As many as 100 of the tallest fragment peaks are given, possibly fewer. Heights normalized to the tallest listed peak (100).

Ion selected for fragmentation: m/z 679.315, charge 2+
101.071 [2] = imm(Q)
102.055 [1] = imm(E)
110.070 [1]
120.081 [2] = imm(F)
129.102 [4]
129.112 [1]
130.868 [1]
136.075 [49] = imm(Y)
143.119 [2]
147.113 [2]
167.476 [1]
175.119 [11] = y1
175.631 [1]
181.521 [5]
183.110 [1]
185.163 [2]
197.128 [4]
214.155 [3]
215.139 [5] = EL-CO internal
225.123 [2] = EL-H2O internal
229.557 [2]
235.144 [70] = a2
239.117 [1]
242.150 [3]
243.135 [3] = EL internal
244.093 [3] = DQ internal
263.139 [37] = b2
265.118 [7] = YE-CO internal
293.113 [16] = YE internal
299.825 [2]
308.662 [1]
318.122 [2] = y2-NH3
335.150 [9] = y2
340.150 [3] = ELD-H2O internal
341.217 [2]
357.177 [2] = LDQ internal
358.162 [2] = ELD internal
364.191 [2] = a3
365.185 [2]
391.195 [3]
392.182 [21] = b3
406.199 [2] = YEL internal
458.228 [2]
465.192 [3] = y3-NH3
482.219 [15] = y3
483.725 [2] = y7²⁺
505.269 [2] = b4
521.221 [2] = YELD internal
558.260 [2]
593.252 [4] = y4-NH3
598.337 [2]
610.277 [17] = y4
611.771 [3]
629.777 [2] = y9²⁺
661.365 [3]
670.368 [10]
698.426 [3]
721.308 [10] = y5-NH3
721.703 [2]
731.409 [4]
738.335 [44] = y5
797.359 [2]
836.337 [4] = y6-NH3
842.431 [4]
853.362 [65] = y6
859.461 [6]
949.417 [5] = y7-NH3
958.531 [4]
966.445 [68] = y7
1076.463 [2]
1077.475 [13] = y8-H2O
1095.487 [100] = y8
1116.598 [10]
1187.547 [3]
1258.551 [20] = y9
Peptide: VYELDQQFC[Carbamidomethyl]R
Match probability: 99%
Other candidates: nothing close
PTMs: carbamidomethylation on C9 | Elemental formula: C59H88N16O19S | Theoretical neutral mass: 1356.6132 Da | Share of listed intensity explained: 86% | Bonds covered: 9 of 9 | From protein: Transcription elongation factor SPT6 (SPT6, S8ESH5) | Residues: 694-703 | Taxon: Toxoplasma gondii | Measured neutral mass: 1356.615 Da | Order taken from the database: none

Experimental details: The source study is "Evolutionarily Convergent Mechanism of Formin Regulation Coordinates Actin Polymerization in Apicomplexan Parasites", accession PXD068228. The sample comes from Toxoplasma gondii ME49. Conditions of this sample: strain: ME49; extract: in-gel tryptic digest. Peptides were produced with trypsin as the protease. The instrument used was Orbitrap Eclipse.